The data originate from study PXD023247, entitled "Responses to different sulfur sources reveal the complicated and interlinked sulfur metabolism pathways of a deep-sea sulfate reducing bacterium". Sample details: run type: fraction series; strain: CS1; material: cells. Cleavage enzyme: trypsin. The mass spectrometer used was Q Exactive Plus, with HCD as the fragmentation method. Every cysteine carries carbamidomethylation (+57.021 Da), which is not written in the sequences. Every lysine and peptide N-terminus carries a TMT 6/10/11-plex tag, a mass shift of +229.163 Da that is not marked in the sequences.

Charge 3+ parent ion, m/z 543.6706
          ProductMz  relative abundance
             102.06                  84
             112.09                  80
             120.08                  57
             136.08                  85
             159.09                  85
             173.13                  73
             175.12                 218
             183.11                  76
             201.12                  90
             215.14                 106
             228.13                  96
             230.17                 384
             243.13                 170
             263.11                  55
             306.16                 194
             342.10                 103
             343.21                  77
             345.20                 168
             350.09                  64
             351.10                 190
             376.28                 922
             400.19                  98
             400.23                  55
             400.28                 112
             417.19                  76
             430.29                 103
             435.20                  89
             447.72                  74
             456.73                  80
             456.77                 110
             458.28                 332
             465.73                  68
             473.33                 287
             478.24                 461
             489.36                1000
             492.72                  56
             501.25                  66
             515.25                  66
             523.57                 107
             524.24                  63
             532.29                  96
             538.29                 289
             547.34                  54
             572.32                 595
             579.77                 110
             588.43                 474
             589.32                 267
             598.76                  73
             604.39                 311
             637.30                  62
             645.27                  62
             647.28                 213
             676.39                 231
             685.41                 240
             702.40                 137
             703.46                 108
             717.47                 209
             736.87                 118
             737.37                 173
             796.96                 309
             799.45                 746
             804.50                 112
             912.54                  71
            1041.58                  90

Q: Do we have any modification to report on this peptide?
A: No modification to report.

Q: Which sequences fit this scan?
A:
1. VAGDLNLEVLK 99%

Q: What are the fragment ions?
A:
376.28,y1+
489.36,y2+
588.43,y3+
717.47,y4+
400.28,b2+
572.32,b4+
685.41,b5+
799.45,b6+
912.54,b7+
1041.58,b8+
102.06,imm(E)
230.17,whole tag

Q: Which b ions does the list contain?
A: b2, b4, b5, b6, b7 and b8.

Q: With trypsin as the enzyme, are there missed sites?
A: None present.

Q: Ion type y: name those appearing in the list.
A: y1, y2, y3 and y4.

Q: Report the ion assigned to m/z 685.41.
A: m/z 685.41 corresponds to b5+, i.e. the first 5 residues (VAGDL), charge 1+.